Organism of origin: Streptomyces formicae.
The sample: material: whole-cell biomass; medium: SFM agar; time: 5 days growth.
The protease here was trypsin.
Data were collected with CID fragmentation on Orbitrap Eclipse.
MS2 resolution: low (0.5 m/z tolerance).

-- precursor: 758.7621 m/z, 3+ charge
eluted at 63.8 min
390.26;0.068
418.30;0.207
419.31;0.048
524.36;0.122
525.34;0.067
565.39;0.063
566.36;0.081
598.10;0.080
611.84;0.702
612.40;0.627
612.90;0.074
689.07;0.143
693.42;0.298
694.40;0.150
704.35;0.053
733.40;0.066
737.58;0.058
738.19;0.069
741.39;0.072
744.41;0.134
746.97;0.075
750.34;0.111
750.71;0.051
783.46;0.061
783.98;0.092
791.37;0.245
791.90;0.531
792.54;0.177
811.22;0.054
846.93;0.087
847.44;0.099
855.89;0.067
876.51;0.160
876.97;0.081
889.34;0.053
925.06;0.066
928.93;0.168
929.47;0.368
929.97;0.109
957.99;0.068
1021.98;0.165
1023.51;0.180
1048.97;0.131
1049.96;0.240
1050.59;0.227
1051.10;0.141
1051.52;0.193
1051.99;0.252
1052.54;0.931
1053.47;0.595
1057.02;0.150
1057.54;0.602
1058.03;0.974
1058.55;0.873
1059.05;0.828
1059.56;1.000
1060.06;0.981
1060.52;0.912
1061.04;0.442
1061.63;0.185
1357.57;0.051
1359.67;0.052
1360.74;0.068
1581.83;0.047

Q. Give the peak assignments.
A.
ion	m/z
y4	524.36
y10	1052.54
y12 +PK(tmtpro)	1581.83
y12++	791.90
y13++ +Q	855.89
y14++ +F	929.47
b1 +(tmtpro)-L	418.30
b2 +F	565.39
b3 +Q	693.42
b5++ +PK(tmtpro)	611.84
b7++ +PG	689.07
b14++	1050.59
a1	390.26
y13-NH3++ or y13-H2O++	846.93
b1 isotope	419.31
b3 isotope	694.40
y10 isotope	1053.47

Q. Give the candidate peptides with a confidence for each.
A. (tmtpro)-LFQPK(tmtpro)PGSTGEYVSR, 99%

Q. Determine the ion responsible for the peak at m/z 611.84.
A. You are looking at b5++ at m/z 611.84, which corresponds to the first 5 residues (LFQPK), charge 2+.